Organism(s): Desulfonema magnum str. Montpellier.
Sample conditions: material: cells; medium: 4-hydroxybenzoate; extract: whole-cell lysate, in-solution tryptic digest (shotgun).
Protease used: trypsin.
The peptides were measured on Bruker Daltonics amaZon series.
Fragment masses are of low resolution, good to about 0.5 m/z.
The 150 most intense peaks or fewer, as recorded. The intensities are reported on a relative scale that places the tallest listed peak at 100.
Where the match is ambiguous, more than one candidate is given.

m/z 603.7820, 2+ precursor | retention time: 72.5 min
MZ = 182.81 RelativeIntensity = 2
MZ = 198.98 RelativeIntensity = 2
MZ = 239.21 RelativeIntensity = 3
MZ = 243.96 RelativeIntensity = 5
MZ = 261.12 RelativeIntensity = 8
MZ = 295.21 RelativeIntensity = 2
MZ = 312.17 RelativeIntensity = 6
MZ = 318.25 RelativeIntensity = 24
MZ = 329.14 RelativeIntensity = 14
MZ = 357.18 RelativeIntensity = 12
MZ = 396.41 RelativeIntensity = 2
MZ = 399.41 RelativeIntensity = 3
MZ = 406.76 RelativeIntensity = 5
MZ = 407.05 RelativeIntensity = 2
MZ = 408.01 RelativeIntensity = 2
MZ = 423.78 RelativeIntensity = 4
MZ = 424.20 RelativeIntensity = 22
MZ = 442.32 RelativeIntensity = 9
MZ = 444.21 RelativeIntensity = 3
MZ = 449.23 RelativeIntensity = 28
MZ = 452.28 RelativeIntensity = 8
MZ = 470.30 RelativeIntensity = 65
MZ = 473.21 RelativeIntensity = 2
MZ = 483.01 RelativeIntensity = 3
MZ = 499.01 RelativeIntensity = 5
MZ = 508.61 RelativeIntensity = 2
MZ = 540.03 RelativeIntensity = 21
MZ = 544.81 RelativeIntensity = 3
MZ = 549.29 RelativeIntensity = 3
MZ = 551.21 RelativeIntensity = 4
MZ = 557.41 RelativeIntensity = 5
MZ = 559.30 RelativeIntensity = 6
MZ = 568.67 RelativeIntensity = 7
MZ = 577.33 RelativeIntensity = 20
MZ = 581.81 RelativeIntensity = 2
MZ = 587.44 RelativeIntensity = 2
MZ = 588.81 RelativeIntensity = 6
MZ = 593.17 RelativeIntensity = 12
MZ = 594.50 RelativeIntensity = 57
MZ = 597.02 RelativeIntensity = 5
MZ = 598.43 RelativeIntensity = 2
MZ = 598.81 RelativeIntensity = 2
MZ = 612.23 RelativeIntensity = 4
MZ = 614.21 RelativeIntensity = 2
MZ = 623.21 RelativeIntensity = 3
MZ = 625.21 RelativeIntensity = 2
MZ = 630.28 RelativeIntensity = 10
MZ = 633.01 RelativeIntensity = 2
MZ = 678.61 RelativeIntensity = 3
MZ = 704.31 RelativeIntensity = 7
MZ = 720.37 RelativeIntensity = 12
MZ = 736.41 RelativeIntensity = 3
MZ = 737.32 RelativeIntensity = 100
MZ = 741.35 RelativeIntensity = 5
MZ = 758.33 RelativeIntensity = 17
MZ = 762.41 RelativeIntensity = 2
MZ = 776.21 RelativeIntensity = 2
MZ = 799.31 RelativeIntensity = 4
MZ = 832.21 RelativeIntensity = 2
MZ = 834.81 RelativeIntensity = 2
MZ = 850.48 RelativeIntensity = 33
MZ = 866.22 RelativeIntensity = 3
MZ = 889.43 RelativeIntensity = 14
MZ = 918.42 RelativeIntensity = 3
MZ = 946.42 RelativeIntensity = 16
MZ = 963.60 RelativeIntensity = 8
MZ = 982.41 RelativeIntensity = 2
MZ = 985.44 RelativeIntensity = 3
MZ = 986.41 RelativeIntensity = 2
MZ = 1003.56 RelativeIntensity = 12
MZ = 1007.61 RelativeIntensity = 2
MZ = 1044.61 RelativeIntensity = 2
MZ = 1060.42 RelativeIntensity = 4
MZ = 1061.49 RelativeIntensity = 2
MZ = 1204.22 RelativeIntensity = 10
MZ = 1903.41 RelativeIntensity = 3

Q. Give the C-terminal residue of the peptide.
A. K (lysine).

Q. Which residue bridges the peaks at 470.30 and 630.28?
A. The gap amounts to 159.98; the matching residue is cysteine (C) with carbamidomethylation at residue mass 160.03.

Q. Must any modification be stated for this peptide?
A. Yes, namely carbamidomethylation on C6.

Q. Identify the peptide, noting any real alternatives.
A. GADLLC[+57.0215]QMGGGK
Conf.: 0.99

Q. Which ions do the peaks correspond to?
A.
261.12: y3
318.25: y4
449.23: y5
577.33: y6
737.32: y7
850.48: y8
963.60: y9
540.03: y10(2+)
357.18: b4
470.30: b5
630.28: b6
758.33: b7
889.43: b8
946.42: b9
1003.56: b10
559.30: y6-18
720.37: y7-17
452.28: b5-18
612.23: b6-18
741.35: b7-17
985.44: b10-18
329.14: a4
442.32: a5
918.42: a9
594.50: precursor-18(2+)

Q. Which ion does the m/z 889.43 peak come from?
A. m/z 889.43: b8, the first 8 residues (GADLLCQM), charge 1+.

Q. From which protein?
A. CO-methylating acetyl-CoA synthase (cdhC, A0A975BGZ4), residues 343 to 354.

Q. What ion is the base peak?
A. m/z 737.32 is due to y7, that is, the last 7 residues (CQMGGGK), charge 1+.

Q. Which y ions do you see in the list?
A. y3, y4, y5, y6, y7, y8, y9 and y10.